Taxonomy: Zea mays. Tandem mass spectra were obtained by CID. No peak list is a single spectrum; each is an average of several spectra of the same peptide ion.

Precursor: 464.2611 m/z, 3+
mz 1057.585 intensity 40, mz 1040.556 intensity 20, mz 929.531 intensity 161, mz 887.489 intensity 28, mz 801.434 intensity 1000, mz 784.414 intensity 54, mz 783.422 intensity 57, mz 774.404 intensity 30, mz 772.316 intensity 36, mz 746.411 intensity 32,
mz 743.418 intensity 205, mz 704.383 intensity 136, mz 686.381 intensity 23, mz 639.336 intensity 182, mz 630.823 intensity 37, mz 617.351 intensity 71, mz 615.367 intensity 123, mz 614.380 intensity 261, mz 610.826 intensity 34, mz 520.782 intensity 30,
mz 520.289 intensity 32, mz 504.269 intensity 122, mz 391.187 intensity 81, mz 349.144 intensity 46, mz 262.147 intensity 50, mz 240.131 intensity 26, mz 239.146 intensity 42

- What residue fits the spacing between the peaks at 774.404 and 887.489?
  The match is leucine or isoleucine (L/I): gap 113.085, residue mass 113.084.

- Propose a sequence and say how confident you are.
  - IGYQKPSLIESR: 99%

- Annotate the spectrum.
  262.147: y_2 | 391.187: y_3 | 504.269: y_4 | 617.351: y_5 | 704.383: y_6 | 801.434: y_7 | 929.531: y_8 | 1057.585: y_9 | 610.826: y_10^2+ | 639.336: y_11^2+ | 774.404: b_7 | 887.489: b_8 | 783.422: y_7-H2O | 784.414: y_7-NH3 | 1040.556: y_9-NH3 | 520.289: y_9-H2O^2+ | 520.782: y_9-NH3^2+ | 630.823: y_11-NH3^2+ | 746.411: a_7 | 349.144: int. GYQ

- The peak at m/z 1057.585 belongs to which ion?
  m/z 1057.585 is y_9: the last 9 residues (QKPSLIESR), charge 1+.

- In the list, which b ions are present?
  b7 and b8.